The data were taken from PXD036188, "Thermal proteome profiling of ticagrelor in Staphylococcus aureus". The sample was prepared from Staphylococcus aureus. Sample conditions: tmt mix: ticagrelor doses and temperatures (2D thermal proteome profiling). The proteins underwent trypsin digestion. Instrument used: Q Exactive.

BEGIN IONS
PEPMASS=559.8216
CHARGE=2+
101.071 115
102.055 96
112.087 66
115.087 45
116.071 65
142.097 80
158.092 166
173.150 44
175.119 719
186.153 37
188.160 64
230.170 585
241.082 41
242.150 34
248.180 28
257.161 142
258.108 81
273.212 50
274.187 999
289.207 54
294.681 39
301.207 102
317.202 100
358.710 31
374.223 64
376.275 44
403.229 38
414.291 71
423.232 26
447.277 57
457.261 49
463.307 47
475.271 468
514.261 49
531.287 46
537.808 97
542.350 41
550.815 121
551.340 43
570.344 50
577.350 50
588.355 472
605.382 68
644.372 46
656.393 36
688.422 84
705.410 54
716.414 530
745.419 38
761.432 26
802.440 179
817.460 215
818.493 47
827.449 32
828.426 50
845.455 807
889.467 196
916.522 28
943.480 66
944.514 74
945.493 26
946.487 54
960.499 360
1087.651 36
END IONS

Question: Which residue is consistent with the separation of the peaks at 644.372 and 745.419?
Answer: Measured gap 101.047 versus residue mass 101.048: a match to threonine (T).

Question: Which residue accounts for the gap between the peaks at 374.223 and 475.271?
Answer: For a gap of 101.048, the match is threonine (T), with residue mass 101.048.

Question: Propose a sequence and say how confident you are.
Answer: [TMT6plex]-SGTIQEVR, very strong

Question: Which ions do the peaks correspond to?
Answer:
mz,ion
175.119,y_1
274.187,y_2
403.229,y_3
531.287,y_4
644.372,y_5
745.419,y_6
802.440,y_7
317.202,b_1
374.223,b_2
475.271,b_3
588.355,b_4
716.414,b_5
845.455,b_6
158.092,y_1-NH3
257.161,y_2-NH3
514.261,y_4-NH3
457.261,b_3-H2O
570.344,b_4-H2O
827.449,b_6-H2O
828.426,b_6-NH3
289.207,a_1
447.277,a_3
688.422,a_5
817.460,a_6
550.815,precursor-H2O++
242.150,int. IQ
258.108,int. QE
101.071,Imm-Q
102.055,Imm-E
112.087,Imm-R-NH3
230.170,cleaved tag